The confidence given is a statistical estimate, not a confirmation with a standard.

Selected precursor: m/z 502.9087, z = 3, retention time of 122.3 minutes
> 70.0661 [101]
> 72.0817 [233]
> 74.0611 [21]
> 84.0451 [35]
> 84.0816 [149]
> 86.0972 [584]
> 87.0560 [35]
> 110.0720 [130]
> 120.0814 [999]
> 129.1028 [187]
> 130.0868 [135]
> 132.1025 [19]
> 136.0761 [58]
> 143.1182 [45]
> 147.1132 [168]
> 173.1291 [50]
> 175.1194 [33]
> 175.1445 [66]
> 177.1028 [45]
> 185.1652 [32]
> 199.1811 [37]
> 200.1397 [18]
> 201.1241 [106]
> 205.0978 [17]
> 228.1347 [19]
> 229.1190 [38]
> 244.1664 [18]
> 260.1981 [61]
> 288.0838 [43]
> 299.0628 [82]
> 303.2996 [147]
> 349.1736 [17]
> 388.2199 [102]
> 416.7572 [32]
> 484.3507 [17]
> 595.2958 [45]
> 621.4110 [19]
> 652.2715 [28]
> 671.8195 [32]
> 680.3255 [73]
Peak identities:
147.1132  y1
74.0611  y1(2+)
260.1981  y2
595.2958  y5
680.3255  y12(2+)
205.0978  b2
129.1028  y1-H2O
130.0868  y1-NH3
177.1028  a2
173.1291  internal-IS-CO
200.1397  internal-LN-CO
201.1241  internal-IS
228.1347  internal-LN
229.1190  internal-DL
288.0838  internal-GDD
72.0817  immonium V
84.0816  immonium K-NH3
86.0972  immonium L/I
87.0560  immonium N
110.0720  immonium H
120.0814  immonium F
Candidate: FGDDLNHISC[Methylthio]VIK
Reliability: 0.90
Modified residues: methylthio (MMTS) blocking on C10; Precursor error: +2.4 ppm; Explained intensity: 77%; Backbone bonds with an ion: 5 of 12; Protein match: BPTF-associated chromatin complex component 1 (Bacc1, Q9DCT6); Position in protein: 57-69; Species: Mus musculus; Order not fixed by the main ion series: D3-I8, S9-V11

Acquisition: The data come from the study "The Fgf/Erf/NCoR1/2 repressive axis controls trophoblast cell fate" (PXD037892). Biological source: Mus musculus. Recorded for this sample: strain: TSGFP trophoblast stem cell line; material: trophoblast stem cells; genotype: Tbl1x-3xFlag overexpression; treatment: PD0325901; dose: 3 µM; extract: anti-FLAG co-immunoprecipitation of nuclear extract, on-bead digest; method: Q Exactive HF. The proteins were cleaved with trypsin. How were the ions fragmented? By HCD.